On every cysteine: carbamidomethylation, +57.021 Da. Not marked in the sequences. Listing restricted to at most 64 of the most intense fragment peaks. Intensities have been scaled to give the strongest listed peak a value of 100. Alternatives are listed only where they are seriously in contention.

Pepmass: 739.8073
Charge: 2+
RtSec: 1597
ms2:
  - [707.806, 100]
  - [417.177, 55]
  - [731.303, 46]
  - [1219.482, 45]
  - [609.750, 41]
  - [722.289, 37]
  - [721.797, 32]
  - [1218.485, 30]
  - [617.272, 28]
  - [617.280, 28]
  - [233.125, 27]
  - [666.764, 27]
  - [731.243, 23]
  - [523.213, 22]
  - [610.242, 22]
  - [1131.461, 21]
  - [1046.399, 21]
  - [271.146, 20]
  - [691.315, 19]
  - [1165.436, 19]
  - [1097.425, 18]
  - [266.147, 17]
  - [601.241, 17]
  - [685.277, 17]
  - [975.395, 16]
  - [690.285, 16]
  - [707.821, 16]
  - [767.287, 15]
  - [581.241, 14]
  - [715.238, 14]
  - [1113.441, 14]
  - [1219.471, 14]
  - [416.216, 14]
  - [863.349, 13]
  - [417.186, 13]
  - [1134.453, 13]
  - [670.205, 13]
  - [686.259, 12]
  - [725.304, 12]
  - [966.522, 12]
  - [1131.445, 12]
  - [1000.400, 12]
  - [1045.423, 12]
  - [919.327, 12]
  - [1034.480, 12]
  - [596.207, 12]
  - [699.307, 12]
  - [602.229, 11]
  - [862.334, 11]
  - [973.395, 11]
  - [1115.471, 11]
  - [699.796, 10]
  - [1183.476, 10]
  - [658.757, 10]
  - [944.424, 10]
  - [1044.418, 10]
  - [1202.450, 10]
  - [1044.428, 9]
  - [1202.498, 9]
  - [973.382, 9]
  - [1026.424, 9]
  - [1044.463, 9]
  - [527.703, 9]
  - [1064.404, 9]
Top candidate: M[Oxidation]LSSAY[Phospho]ISDHMK
How sure: firm
Modified residues: oxidation on M1 and phosphorylation on Y6
Theoretical neutral mass: 1477.5983 Da
Error: +1.2 ppm
Cleavages seen: 8 of 11
Species: Homo sapiens
Observed mass: 1477.600 Da
Order not fixed by the main ion series: M1-L2, Y6-I7, S8-D9
Peak assignments: 707.806: precursor-CH4SO^2+; 417.177: b4-H2O; 731.303: precursor-NH3^2+; 1219.482: y10 13C; 609.750: y10^2+; 1218.485: y10; 617.272: y5; 666.764: b11^2+; 731.243: b6-H2O; 1131.461: y9; 1046.399: b9-H2O; 601.241: b10^2+; 1113.441: y9-H2O; 1000.400: b9-CH4SO; 1045.423: y8 13C; 862.334: b7; 1044.418: y8; 973.382: y7; 1026.424: y8-H2O; 1064.404: b9

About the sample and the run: This one is from Homo sapiens. HEK293T cells expressing GFP-fused SRC kinase domain variants were compared with GFP-only control cells. Phosphopeptides were enriched and analysed by phosphoproteomics to study the effects of the variants. Conditions of this sample: strain: HEK293T; material: cell lysate; extract: TiO2 phosphopeptide enrichment. Protease: trypsin.